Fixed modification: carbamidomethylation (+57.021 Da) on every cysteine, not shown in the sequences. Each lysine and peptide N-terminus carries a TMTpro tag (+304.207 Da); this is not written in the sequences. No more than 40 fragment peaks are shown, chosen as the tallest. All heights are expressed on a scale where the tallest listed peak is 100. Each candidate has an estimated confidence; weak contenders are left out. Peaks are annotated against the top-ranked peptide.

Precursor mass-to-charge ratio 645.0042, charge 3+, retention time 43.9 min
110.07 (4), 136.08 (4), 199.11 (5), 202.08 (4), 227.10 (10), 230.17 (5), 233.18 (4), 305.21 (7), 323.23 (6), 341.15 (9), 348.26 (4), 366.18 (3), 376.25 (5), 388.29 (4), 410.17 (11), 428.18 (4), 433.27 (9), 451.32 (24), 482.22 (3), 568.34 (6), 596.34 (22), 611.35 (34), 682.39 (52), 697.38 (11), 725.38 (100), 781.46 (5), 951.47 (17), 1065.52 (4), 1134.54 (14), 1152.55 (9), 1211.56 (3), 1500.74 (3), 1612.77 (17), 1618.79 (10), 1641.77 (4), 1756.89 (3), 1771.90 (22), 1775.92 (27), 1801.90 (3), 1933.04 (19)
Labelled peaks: b4 (725.38), y3 (682.39), y2 (611.35), y1 (451.32), b3 (596.34), b6 (951.47), b8-H2O (1134.54), a4 (697.38), internal EP (227.10), internal PEN (341.15), b2 (433.27), b8 (1152.55), intact tag (305.21), a3 (568.34), internal EP-CO (199.11), y4 (781.46), b1 (376.25), immonium Y (136.08), b7 (1065.52), internal NS (202.08), a1 (348.26), internal PENS (428.18), y10 (1500.74)
Best match: AGYEPENSVACK
Conf.: 99%
Formula: C71[13C]14H135N17[15N]4O27S
Precursor error: -0.0 ppm
Share of listed intensity explained: 71%
Bond coverage: 10 of 11
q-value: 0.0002
Precursor neutral mass: 1931.991 Da
Order not fixed by the main ion series: P5-E6

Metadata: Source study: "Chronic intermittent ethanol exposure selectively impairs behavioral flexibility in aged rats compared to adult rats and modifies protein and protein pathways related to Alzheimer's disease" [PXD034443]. The sample was obtained from Rattus norvegicus. Experimental condition: material: hippocampus; time: aged (70 weeks old at start); tmt mix: ethanol gavage and water gavage rats; fraction: 20. Digestion of the proteins employed trypsin. Measured on Q Exactive HF.